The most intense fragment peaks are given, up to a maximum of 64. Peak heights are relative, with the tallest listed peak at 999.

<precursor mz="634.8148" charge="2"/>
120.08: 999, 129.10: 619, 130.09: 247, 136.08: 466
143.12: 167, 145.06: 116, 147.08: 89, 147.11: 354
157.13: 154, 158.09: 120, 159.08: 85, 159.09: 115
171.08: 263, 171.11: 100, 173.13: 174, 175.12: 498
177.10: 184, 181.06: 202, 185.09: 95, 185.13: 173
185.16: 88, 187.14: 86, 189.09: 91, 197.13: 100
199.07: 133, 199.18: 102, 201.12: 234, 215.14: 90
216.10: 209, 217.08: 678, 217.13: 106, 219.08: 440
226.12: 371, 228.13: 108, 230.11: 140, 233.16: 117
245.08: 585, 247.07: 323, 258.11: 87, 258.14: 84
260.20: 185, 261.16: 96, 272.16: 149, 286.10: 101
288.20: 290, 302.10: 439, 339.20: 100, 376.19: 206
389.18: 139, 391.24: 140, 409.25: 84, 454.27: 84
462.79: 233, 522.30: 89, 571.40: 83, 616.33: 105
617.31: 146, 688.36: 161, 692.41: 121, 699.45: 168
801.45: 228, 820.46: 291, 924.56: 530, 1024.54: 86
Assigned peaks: y1 +K (147.11), y2 +L (260.20), y3 +M (391.24), y6 +TTV (692.41), y8 +GA (820.46), y10 +GF (1024.54), b2 +DE (245.08), b3 +G (302.10), y1-H2O (129.10), y1-NH3 (130.09), a2 (217.08), internal-GAT (230.11), Imm-F (120.08)
Assignment: DEGFGATTVMLK
Estimated confidence: 0.99
Calculated monoisotopic mass: 1267.6118 Da
Precursor mass error: +2.5 ppm
Share of listed intensity explained: 36%
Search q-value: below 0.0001
Protein's organism: Mus musculus
Specificity: one end was not made by the enzyme

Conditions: Origin (species): Mus musculus. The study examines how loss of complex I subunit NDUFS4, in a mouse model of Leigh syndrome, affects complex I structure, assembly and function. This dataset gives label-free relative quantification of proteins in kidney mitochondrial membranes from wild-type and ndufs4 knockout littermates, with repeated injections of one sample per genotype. Conditions of this sample: material: kidney mitochondrial membranes; genotype: wild type; health: healthy; time: age 4-5 weeks. Protease for the digest: trypsin. Recorded with HCD fragmentation (instrument: Q Exactive HF).